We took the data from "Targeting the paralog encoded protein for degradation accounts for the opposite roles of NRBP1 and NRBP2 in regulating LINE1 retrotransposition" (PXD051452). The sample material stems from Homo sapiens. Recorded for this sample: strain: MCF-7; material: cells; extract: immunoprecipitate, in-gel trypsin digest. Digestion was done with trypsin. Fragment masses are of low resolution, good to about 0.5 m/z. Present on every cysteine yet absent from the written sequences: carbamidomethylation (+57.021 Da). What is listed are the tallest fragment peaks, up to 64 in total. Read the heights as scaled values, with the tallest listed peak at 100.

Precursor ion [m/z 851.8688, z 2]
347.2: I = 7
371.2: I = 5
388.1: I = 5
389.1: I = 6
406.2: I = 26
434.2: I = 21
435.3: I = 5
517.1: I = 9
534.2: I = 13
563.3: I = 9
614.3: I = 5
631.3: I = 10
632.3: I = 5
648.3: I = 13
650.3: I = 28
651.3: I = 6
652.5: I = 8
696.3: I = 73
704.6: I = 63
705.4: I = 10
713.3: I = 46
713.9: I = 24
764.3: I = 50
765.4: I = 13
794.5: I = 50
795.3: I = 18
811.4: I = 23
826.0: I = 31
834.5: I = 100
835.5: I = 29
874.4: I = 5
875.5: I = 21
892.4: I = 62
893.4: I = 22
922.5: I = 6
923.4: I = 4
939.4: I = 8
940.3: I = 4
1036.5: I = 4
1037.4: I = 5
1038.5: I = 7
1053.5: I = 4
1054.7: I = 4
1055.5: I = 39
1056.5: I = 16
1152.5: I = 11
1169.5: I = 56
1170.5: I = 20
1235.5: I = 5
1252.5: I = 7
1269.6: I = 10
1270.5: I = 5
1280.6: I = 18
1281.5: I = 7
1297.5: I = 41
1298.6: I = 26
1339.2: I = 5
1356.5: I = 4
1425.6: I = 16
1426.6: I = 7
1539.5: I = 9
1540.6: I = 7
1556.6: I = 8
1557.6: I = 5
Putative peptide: NYQQNYQNSESGE[+14.0157]K [highly likely]
Explained intensity: 62% | Bonds covered: 11 of 13 | From protein: Y-box-binding protein 1 (YBX1, P67809) | Observed mass: 1701.723 Da
Identified fragments: 347.2 -> y3; 388.1 -> b3-H2O; 389.1 -> b3-NH3; 406.2 -> b3; 434.2 -> y4; 435.3 -> y4 isotope; 517.1 -> b4-NH3; 534.2 -> b4; 563.3 -> y5; 631.3 -> b5-NH3; 648.3 -> b5; 650.3 -> y6; 651.3 -> y6 isotope; 713.3 -> y12++; 764.3 -> y7; 765.4 -> y7 isotope; 811.4 -> b6; 874.4 -> y8-H2O; 892.4 -> y8; 893.4 -> y8 isotope; 922.5 -> b7-NH3; 923.4 -> b7-NH3 isotope; 939.4 -> b7; 940.3 -> b7 isotope; 1036.5 -> b8-NH3; 1037.4 -> y9-H2O; 1038.5 -> y9-NH3; 1053.5 -> b8; 1055.5 -> y9; 1056.5 -> y9 isotope; 1152.5 -> y10-NH3; 1169.5 -> y10; 1170.5 -> y10 isotope; 1252.5 -> b10-NH3; 1269.6 -> b10; 1270.5 -> b10 isotope; 1280.6 -> y11-NH3; 1281.5 -> y11-NH3 isotope; 1297.5 -> y11; 1298.6 -> y11 isotope; 1356.5 -> b11; 1425.6 -> y12; 1426.6 -> y12 isotope; 1539.5 -> b13-NH3; 1540.6 -> b13-NH3 isotope; 1556.6 -> b13; 1557.6 -> b13 isotope